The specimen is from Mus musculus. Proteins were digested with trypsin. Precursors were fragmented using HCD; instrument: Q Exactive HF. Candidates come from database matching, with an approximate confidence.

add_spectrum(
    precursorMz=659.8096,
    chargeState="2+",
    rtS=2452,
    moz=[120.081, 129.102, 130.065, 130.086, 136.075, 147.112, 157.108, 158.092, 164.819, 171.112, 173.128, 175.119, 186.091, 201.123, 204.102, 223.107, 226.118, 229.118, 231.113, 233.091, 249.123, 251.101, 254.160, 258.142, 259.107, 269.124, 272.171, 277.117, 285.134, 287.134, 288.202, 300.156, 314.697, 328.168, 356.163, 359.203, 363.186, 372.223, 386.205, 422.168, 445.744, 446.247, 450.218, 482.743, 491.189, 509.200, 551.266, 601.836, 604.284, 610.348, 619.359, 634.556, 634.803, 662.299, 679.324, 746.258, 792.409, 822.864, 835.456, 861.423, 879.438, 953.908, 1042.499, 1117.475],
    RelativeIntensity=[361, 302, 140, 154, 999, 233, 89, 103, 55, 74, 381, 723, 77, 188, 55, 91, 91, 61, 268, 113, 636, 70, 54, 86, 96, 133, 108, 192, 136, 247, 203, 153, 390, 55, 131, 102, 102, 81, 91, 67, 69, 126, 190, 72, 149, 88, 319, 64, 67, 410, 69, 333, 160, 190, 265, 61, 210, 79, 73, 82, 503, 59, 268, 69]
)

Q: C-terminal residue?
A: Lysine, i.e. K.

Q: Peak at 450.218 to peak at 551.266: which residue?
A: Subtraction gives 101.048, which matches the residue mass of threonine (T) (101.048).

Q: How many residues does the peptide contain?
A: Its length is 11 residues.

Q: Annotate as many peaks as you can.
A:
ion	m/z
Imm-Y	136.08
a2	249.12
y8	879.44
int. SL-CO	173.13
Imm-F	120.08
y5	551.27
y1-H2O	129.10
y9	1042.50
y6	679.32
y1	147.11
y7	792.41
b2	277.12
y6-NH3	662.30
y4	450.22
int. SL	201.12
y1-NH3	130.09
int. YS-H2O	233.09
y3	363.19
b2-H2O	259.11
int. YS-CO	223.11
b4-H2O	509.20
y2-H2O	258.14
y8-H2O	861.42
int. YS	251.10
b3-H2O	422.17

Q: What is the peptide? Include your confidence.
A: EFYSLQTSSEK (99%)